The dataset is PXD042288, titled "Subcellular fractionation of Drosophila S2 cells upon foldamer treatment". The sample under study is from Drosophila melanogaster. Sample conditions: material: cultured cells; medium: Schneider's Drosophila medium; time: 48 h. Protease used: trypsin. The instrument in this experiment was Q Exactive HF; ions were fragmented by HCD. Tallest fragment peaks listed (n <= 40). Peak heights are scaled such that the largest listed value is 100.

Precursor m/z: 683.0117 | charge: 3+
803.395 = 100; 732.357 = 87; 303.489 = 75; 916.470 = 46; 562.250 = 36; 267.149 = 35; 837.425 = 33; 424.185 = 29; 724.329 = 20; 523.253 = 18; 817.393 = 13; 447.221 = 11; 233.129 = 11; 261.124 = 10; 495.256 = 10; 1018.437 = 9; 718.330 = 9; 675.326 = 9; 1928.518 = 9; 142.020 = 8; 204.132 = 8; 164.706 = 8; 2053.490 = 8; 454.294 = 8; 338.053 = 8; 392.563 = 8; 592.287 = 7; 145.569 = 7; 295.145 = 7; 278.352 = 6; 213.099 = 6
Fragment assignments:
* 204.132 = y2
* 447.221 = y4
* 562.250 = y5
* 675.326 = y6
* 732.357 = y7
* 803.395 = y8
* 916.470 = y9
* 295.145 = b2
* 718.330 = b5
* 817.393 = b6
* 267.149 = a2
* 233.129 = int. PY-CO
* 261.124 = int. PY
* 424.185 = int. PYY
* 523.253 = int. PYYV
* 724.329 = int. PYYVSN
Peptide: FFPYYVSNILAGIDNEGK
Match probability: 0.99
Modifications: none | Monoisotopic mass: 2046.0098 Da | Mass error: +1.7 ppm | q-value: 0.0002 | Organism: Drosophila melanogaster